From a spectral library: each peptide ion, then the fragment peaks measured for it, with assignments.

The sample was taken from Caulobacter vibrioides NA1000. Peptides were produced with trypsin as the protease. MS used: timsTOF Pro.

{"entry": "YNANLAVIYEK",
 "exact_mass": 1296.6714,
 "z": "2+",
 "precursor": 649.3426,
 "Mz": [272.176, 278.118, 286.203, 337.151, 349.150, 359.202, 408.190, 433.176, 439.221, 446.169, 474.164, 516.188, 531.255, 532.318, 533.253, 543.286, 543.796, 548.288, 552.301, 560.253, 577.301, 587.324, 630.279, 642.795, 646.381, 651.352, 651.374, 652.325, 722.407, 730.351, 732.385, 781.455, 845.480, 874.464, 951.538, 973.517, 1020.570, 1021.578, 1134.590, 1145.576],
 "I": [11, 10, 11, 12, 11, 12, 15, 14, 11, 18, 11, 15, 11, 12, 15, 18, 15, 16, 76, 11, 9, 11, 12, 12, 10, 16, 21, 13, 100, 10, 13, 13, 23, 11, 12, 11, 35, 39, 12, 9],
 "ann": ["", "b2", "", "", "b3", "", "", "", "y3", "b4-NH3", "", "", "", "", "", "", "", "", "y4", "", "", "", "b6-NH3", "", "", "", "y5", "", "y6", "", "", "", "", "", "", "", "y9", "y9 M+1", "", ""]}
Assignment confidence: confident, 99%